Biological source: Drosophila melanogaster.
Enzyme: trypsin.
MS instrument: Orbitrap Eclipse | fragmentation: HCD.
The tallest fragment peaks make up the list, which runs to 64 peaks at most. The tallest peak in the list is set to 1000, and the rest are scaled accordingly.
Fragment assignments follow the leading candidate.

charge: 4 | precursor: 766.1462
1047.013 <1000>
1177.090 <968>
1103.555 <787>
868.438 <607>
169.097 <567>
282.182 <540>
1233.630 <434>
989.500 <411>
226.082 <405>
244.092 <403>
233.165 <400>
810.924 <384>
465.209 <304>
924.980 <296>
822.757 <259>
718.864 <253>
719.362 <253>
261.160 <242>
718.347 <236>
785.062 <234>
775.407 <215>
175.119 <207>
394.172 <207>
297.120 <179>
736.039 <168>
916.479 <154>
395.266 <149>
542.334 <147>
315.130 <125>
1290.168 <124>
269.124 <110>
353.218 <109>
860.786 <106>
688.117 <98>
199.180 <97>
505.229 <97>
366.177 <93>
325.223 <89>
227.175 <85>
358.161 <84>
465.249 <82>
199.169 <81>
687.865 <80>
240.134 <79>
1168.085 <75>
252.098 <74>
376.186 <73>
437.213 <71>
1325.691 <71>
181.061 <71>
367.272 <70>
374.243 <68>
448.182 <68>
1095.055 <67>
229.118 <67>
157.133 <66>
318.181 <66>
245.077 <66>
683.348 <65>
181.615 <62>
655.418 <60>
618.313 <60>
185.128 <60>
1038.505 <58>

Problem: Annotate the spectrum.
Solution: 1047.013 (y(19)^2), 1177.090 (y(21)^2), 1103.555 (y(20)^2), 868.438 (y(16)^2), 169.097 (int. AP), 282.182 (int. PAI), 1233.630 (y(22)^2), 989.500 (y(18)^2), 226.082 (b(2)-H2O), 244.092 (b(2)), 233.165 (int. IF-CO), 810.924 (y(15)^2), 465.209 (b(5)-H2O), 924.980 (y(17)^2), 822.757 (y(22)^3), 718.864 (y(13)^2), 719.362 (y(13)^2 M+1), 261.160 (int. IF), 718.347 (y(7)), 785.062 (y(21)^3), 775.407 (y(14)^2), 175.119 (y(1)), 394.172 (b(4)-H2O), 297.120 (b(3)-H2O), 736.039 (y(20)^3), 916.479 (y(25)^3), 395.266 (int. PAII), 542.334 (int. PAIIF), 315.130 (b(3)), 1290.168 (y(23)^2), 353.218 (int. APAI), 199.180 (int. II-CO), 505.229 (int. FIDE), 227.175 (int. II), 358.161 (int. IDE), 240.134 (int. APA), 1168.085 (y(21)-H2O^2), 376.186 (int. FID), 1325.691 (y(24)^2), 374.243 (int. IIF), 229.118 (int. ID), 157.133 (int. AI-CO), 245.077 (int. DE), 683.348 (y(12)^2), 655.418 (int. PAIIFI), 185.128 (int. AI), 1038.505 (y(19)-NH3^2)

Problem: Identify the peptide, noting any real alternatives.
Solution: ENAPAIIFIDEIDAIATKRFDAQTGADR
Reliability: confident

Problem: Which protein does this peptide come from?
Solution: 26S proteasome regulatory subunit 6B (CG16916, E1UIA5), residues 251 to 278; number of other genes with the same peptide: 1.

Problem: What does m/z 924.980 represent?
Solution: That's y(17)^2 at m/z 924.980, in other words the last 17 residues (IDAIATKRFDAQTGADR), charge 2+.